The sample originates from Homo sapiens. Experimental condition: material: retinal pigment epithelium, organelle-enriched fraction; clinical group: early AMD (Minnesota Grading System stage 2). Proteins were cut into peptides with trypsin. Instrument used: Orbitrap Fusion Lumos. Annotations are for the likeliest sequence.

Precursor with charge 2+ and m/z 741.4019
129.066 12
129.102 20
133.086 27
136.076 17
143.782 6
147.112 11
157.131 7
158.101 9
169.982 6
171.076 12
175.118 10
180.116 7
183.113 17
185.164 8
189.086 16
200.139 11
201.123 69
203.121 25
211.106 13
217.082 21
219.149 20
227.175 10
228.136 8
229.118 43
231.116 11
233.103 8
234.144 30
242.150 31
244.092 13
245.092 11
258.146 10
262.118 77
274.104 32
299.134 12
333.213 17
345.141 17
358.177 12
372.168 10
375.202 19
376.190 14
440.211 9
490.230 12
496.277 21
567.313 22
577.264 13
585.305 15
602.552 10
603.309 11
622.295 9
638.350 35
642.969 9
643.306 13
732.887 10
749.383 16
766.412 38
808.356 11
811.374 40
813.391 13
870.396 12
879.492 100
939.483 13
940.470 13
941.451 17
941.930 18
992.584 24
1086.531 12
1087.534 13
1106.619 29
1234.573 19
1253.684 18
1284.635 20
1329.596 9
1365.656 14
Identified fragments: 147.11: y1 +K, 234.14: y2 +S, 333.21: y3 +V, 496.28: y4 +Y, 567.31: y5 +A, 638.35: y6 +A, 766.41: y7 +Q, 879.49: y8 +L, 992.58: y9 +I, 1106.62: y10 +N, 1253.68: y11 +F, 229.12: b2 +EV, 376.19: b3 +F, 490.23: b4 +N, 603.31: b5 +I, 129.10: y1-H2O, 749.38: y7-NH3, 211.11: b2-H2O, 358.18: b3-H2O, 585.31: b5-H2O, 201.12: a2, 732.89: precursor-NH3++, 200.14: int. NI-CO, 227.18: int. IL, 228.14: int. NI, 242.15: int. LQ, 262.12: int. FN, 375.20: int. FNI, 136.08: immonium Y
Top hit: EVFNILQAAYVSK (prob. 99%)
Modifications: none
Precursor error: -2.2 ppm
Share of listed intensity explained: 55%
Backbone bonds with an ion: 11 of 12